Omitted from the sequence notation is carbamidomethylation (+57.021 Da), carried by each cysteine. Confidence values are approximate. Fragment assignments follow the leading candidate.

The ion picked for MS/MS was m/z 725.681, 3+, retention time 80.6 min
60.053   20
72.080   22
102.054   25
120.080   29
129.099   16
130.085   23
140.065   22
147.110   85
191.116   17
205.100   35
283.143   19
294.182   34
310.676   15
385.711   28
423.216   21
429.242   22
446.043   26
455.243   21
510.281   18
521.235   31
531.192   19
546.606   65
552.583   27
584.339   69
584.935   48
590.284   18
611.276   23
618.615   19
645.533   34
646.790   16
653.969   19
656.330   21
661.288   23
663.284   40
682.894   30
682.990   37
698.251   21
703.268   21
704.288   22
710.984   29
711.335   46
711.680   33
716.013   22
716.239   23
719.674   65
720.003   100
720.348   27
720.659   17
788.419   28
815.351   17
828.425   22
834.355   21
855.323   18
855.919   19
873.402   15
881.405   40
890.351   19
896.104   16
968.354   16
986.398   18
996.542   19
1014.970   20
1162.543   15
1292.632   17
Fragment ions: -
Suggested sequence: none found
Measured neutral mass: 2174.021 Da

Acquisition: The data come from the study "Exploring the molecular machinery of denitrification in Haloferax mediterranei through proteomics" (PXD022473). The sample derives from Haloferax mediterranei ATCC 33500. Experimental condition: strain: R-4 (ATCC 33500); material: membrane fraction (detergent micelles); genotype: wild type; treatment: anaerobic with 50 mM nitrate (denitrifying); time: 6 days anaerobic incubation; medium: 20% salt water with 0.5% yeast extract; extract: Triton X-100 solubilised membrane proteins; method: reversed-phase peptide LC, positive ESI QTOF, Auto MS/MS. Proteins were digested with trypsin. For these spectra the fragmentation method was CID.